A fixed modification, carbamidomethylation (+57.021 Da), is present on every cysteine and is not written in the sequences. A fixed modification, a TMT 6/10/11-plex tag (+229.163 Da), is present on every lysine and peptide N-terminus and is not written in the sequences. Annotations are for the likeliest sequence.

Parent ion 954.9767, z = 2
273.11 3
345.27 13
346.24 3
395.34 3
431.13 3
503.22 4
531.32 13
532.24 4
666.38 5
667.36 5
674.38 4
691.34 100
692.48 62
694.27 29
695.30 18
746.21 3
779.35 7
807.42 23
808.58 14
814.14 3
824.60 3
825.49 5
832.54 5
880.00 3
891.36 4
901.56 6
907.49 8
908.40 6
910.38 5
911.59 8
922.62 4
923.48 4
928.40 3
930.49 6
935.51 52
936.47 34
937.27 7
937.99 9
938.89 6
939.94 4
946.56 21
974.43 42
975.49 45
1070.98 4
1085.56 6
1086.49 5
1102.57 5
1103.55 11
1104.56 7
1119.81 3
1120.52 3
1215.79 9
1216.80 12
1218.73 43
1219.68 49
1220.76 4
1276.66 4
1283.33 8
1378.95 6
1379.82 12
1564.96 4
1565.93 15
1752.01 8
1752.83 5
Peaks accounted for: 345.27 is b1, 503.22 is a2, 531.32 is b2, 532.24 is b2 iso1, 666.38 is a3, 674.38 is y6-NH3, 691.34 is y6, 694.27 is b3, 779.35 is a4, 807.42 is b4, 808.58 is b4 iso1, 907.49 is a5, 935.51 is b5, 936.47 is b5 iso1, 974.43 is y9, 1102.57 is y10, 1103.55 is b7, 1104.56 is b7 iso1, 1215.79 is y11, 1218.73 is b8
Possible identities:
1. DWYLQPADGWSSVR 0.99
Mods: only the fixed ones
Elemental formula: C85[13C]4H126N21[15N]O25
Organism: Paratrimastix pyriformis
Neutral mass: 1907.939 Da
Residues whose order the peaks leave open: P6-A7, G9-R14

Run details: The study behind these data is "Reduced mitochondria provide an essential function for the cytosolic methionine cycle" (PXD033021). Species sampled: Paratrimastix pyriformis. Sample conditions: material: cells; tmt channels: differential centrifugation subcellular fractions (LOPIT). Cleaved with trypsin. Instrument used: Orbitrap Fusion. Fragmentation used: CID. Fragments were measured at unit resolution, so match them within 0.5 m/z.